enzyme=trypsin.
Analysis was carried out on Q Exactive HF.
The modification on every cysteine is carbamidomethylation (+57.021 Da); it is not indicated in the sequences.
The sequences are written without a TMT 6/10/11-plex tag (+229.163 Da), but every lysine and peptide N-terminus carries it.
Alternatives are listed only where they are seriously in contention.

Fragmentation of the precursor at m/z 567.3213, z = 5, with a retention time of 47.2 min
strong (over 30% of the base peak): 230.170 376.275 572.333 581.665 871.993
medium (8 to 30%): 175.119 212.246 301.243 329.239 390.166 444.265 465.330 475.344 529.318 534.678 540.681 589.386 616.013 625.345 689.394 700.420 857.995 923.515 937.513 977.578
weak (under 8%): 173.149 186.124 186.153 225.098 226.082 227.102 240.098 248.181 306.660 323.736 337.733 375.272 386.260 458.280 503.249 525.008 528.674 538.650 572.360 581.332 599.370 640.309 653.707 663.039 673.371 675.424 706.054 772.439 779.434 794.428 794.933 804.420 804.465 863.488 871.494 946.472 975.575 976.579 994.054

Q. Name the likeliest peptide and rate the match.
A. SKPVTSRPQSSEMLEQNVK
Assignment confidence: 0.99
Next best: none

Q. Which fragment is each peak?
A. 376.275 = y1; 230.170 = cleaved tag; 581.665 = b12 3+; 871.993 = b12 2+; 625.345 = b13 3+; 475.344 = y2; 937.513 = b13 2+; 589.386 = y3; 700.420 = y4-NH3; 538.650 = b11 3+; 572.360 = y3-NH3; 663.039 = b14 3+; 599.370 = b7-NH3 2+; 994.054 = b14 2+; 337.733 = b2 2+; 863.488 = b12-NH3 2+; 706.054 = b15 3+; 386.260 = b3 2+

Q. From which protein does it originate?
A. NADH dehydrogenase (Ubiquinone) flavoprotein 3 (Ndufv3, Q91WP8), residues 245 to 263.

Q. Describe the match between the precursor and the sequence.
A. Error in ppm: -2.9 (calculated m/z 567.3229).

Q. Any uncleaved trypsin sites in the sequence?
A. Missed cleavages: none.